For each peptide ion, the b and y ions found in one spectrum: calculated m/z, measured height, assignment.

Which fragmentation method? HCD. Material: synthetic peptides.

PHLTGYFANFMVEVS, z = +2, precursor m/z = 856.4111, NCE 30
106.050/8 "y1",
205.118/20 "y2",
235.119/16 "b2",
334.161/6 "y3",
348.203/5 "b3",
433.229/2 "y4",
444.224/4 "b8(2+)",
449.251/4 "b4",
501.246/47 "b9(2+)",
506.272/3 "b5",
574.780/100 "b10(2+)",
640.300/32 "b11(2+)",
669.336/17 "b6",
689.834/10 "b12(2+)",
754.356/14 "b13(2+)",
816.404/14 "b7",
887.441/19 "b8",
1001.484/48 "b9",
1148.552/50 "b10",
1279.593/52 "b11",
1378.661/21 "b12",
1507.704/19 "b13"

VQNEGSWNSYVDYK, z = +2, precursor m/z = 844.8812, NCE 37
147.113/36 "y1",
228.134/73 "b2",
310.176/100 "y2",
342.177/17 "b3",
425.203/58 "y3",
471.220/4 "b4",
524.271/35 "y4",
687.335/32 "y5",
774.367/30 "y6",
888.410/27 "y7",
1074.489/12 "y8",
1161.521/10 "y9",
1218.543/17 "y10",
1347.585/4 "y11",
1461.628/7 "y12"

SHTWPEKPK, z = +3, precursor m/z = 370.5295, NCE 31
147.113/25 "y1",
225.098/86 "b2",
244.166/100 "y2",
256.616/5 "b4(2+)",
299.682/14 "y5(2+)",
326.146/57 "b3",
372.261/32 "y3",
501.303/27 "y4",
512.225/19 "b4",
598.356/45 "y5"

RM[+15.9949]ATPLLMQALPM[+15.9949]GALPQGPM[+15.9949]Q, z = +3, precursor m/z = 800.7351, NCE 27
147.076/75 "y1",
391.165/28 "y3",
400.228/23 "b7(2+)",
448.186/35 "y4",
465.749/31 "b8(2+)",
476.229/10 "b4",
529.778/40 "b9(2+)",
565.296/100 "b10(2+)",
573.281/6 "b5",
621.839/10 "b11(2+)",
670.365/10 "b12(2+)",
673.297/90 "y6",
686.365/18 "b6",
786.381/16 "y7",
799.449/59 "b7",
807.912/12 "b15(2+)",
930.490/20 "b8",
1058.549/9 "b9",
1129.586/22 "b10",
1158.528/58 "y11",
1242.670/60 "b11"

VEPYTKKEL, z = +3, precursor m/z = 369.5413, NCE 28
132.102/9 "y1",
229.118/26 "b2",
326.171/1 "b3",
389.239/22 "y3",
391.226/10 "y6(2+)",
439.753/100 "y7(2+)",
504.274/2 "y8(2+)",
517.334/13 "y4",
618.382/35 "y5",
781.445/25 "y6"

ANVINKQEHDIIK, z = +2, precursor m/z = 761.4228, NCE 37
147.113/17 "y1",
186.087/100 "b2",
260.197/13 "y2",
285.156/54 "b3",
373.281/6 "y3",
398.240/3 "b4",
488.308/6 "y4",
512.283/2 "b5",
517.773/2 "b9(2+)",
562.807/2 "y9(2+)",
575.286/28 "b10(2+)",
619.349/1 "y10(2+)",
625.367/11 "y5",
631.828/2 "b11(2+)",
754.409/8 "y6",
768.436/4 "b7",
882.468/5 "y7",
897.479/3 "b8",
1010.563/7 "y8",
1124.606/15 "y9",
1149.565/3 "b10",
1237.690/7 "y10",
1262.649/2 "b11"

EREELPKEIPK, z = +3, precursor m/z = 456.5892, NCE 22
147.113/13 "y1",
244.166/22 "y2",
272.622/3 "b4(2+)",
329.164/2 "b5(2+)",
356.224/57 "y6(2+)",
357.250/7 "y3",
377.690/3 "b6(2+)",
412.766/50 "y7(2+)",
415.194/12 "b3",
441.738/5 "b7(2+)",
477.287/21 "y8(2+)",
486.292/10 "y4",
506.259/30 "b8(2+)",
544.236/57 "b4",
562.801/100 "b9(2+)",
611.327/38 "b10(2+)",
614.387/8 "y5",
657.320/59 "b5",
711.440/25 "y6",
882.468/2 "b7"

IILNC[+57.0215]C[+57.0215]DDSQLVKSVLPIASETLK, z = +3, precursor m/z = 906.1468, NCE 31
147.113/22 "y1",
227.175/96 "b2",
260.197/13 "y2",
340.259/11 "b3",
361.245/14 "y3",
429.750/9 "y8(2+)",
454.302/11 "b4",
490.287/7 "y4",
577.319/17 "y5",
643.390/6 "y12(2+)",
648.356/23 "y6",
858.493/100 "y8",
971.577/36 "y9",
1052.054/18 "y19(2+)",
1132.069/28 "y20(2+)",
1157.678/36 "y11",
1178.598/8 "b21(2+)",
1189.091/19 "y21(2+)",
1245.633/23 "y22(2+)",
1285.773/22 "y12",
1384.841/6 "y13"

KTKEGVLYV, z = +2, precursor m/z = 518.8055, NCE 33
118.086/27 "y1",
230.150/7 "b2",
281.150/91 "y2",
322.192/1 "b6(2+)",
358.245/6 "b3",
378.734/10 "b7(2+)",
394.234/2 "y3",
460.266/9 "b8(2+)",
487.287/8 "b4",
544.309/5 "b5",
643.377/34 "b6",
756.461/100 "b7",
807.461/20 "y7",
908.509/11 "y8",
919.525/28 "b8"

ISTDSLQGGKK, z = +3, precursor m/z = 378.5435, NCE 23
147.113/2 "y1",
195.129/1 "y4(2+)",
201.123/8 "b2",
259.158/1 "y5(2+)",
315.700/1 "y6(2+)",
332.229/1 "y3",
359.216/4 "y7(2+)",
389.251/10 "y4",
416.730/7 "y8(2+)",
467.254/35 "y9(2+)",
494.259/1 "b10(2+)",
504.230/3 "b5",
510.770/100 "y10(2+)",
517.309/7 "y5",
617.314/1 "b6",
630.393/2 "y6",
717.425/6 "y7",
832.452/7 "y8"

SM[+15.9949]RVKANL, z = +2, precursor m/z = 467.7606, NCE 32
132.102/41 "y1",
235.075/8 "b2",
246.145/81 "y2",
309.673/25 "b5(2+)",
317.182/16 "y3",
345.192/69 "b6(2+)",
391.176/56 "b3",
402.213/61 "b7(2+)",
490.244/70 "b4",
544.345/12 "y5",
618.339/86 "b5",
689.376/100 "b6",
700.446/16 "y6",
803.419/17 "b7"

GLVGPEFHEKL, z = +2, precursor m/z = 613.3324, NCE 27
171.113/30 "b2",
260.197/9 "y2",
270.181/18 "b3",
327.203/13 "b4",
389.239/6 "y3",
450.235/24 "y7(2+)",
478.745/56 "y8(2+)",
526.298/9 "y4",
528.280/75 "y9(2+)",
547.785/6 "b10(2+)",
553.298/1 "b6",
584.822/4 "y10(2+)",
673.367/8 "y5",
700.366/2 "b7",
802.409/2 "y6",
837.425/7 "b8",
899.462/44 "y7",
956.484/100 "y8",
966.468/8 "b9",
1055.552/28 "y9"

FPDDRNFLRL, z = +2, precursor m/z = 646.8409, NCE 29
132.102/3 "y1",
245.128/2 "b2",
288.203/2 "y2",
409.753/39 "y6(2+)",
467.267/100 "y7(2+)",
524.780/27 "y8(2+)",
573.307/13 "y9(2+)",
581.294/18 "b9(2+)",
631.283/2 "b5",
662.398/6 "y5",
1005.479/5 "b8"

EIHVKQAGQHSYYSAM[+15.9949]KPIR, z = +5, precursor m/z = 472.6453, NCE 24
175.119/8 "y1",
193.132/19 "y3(2+)",
243.134/6 "b2",
257.179/3 "y4(2+)",
288.203/6 "y2",
330.697/10 "y5(2+)",
376.868/9 "b10(3+)",
380.193/15 "b3",
382.199/4 "y9(3+)",
385.256/100 "y3",
405.879/5 "b11(3+)",
409.731/13 "y7(2+)",
411.210/12 "y10(3+)",
479.261/13 "b4",
491.263/63 "y8(2+)",
496.270/30 "b9(2+)",
513.351/11 "y4",
518.589/23 "y13(3+)",
542.268/61 "y14(3+)",
564.799/8 "b10(2+)",
572.795/38 "y9(2+)",
584.954/9 "y15(3+)",
616.311/48 "y10(2+)",
660.386/5 "y5",
731.423/5 "y6",
814.894/4 "b14(2+)",
818.455/5 "y7"